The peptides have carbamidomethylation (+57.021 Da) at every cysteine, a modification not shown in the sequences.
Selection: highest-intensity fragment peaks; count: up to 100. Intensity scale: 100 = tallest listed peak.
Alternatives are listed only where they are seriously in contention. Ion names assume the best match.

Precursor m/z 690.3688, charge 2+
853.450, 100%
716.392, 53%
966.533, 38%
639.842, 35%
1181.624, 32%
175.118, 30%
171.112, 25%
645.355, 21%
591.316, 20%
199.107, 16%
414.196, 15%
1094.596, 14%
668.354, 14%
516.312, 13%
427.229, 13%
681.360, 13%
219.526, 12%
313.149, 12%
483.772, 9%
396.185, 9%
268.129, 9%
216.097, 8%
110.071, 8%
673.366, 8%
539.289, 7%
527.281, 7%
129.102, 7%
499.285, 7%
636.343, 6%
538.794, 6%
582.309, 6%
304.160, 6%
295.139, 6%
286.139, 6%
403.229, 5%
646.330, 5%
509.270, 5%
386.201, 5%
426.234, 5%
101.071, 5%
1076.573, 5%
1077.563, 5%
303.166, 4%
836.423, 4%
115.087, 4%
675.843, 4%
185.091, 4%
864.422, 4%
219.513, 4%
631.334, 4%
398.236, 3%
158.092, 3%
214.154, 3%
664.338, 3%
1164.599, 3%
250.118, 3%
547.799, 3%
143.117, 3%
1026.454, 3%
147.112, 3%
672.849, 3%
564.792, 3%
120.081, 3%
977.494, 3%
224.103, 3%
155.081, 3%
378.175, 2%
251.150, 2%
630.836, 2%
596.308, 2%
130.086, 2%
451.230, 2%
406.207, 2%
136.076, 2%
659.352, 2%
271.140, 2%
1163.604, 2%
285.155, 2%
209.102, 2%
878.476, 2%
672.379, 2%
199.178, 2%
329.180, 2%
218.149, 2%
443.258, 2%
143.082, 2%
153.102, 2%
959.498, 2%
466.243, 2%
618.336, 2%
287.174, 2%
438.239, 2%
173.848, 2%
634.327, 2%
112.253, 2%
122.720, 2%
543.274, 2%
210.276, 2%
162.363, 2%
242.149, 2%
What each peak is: 853.450 y7+, 716.392 y6+, 966.533 y8+, 639.842 y11++, 1181.624 y10+, 175.118 y1+, 171.112 a2+, 645.355 y5+, 591.316 y10++, 199.107 b2+, 414.196 b4+, 1094.596 y9+, 516.312 y4+, 427.229 y7++, 681.360 parent-H2O++, 313.149 int. PSQ, 483.772 y8++, 396.185 b4-H2O+, 268.129 b3-H2O+, 216.097 int. SQ, 110.071 imm(H), 539.289 y9-NH3++, 527.281 b5+, 499.285 y4-NH3+, 636.343 a6+, 538.794 b10++, 582.309 y10-H2O++, 304.160 y2+, 295.139 int. PSQ-H2O, 286.139 b3+, 403.229 y3+, 646.330 b6-H2O+, 509.270 b5-H2O+, 386.201 y3-NH3+, 426.234 int. PSQL, 101.071 imm(Q), 1076.573 b10+, 1077.563 y9-NH3+, 836.423 y7-NH3+, 185.091 int. PS, 864.422 b8+, 631.334 y11-NH3++, 158.092 y1-NH3+, 214.154 int. QL-CO, 664.338 b6+, 1164.599 y10-NH3+, 547.799 y9++, 977.494 b9+, 251.150 int. LH, 630.836 y11-H2O++, 451.230 int. LHAE, 1163.604 y10-H2O+, 209.102 int. HA, 329.180 int. SQL, 959.498 b9-H2O+, 466.243 int. SQLH, 634.327 int. PSQLHA, 242.149 int. QL
Rank 1: TPSQLHAELVER 0.99
Modifications: none | Formula: C59H98N18O20 | Precursor mass error: +1.9 ppm | Matched intensity: 83% | Bond coverage: 11 of 11 | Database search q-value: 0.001 | Residues the ladder does not order: none

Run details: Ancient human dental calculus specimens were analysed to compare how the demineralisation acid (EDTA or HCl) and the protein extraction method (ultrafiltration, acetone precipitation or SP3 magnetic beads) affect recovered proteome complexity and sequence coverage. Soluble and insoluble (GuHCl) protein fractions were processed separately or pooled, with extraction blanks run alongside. The sample: organism: Homo sapiens; material: ancient dental calculus; protein fraction: insoluble (GuHCl). Digestion of the proteins employed trypsin.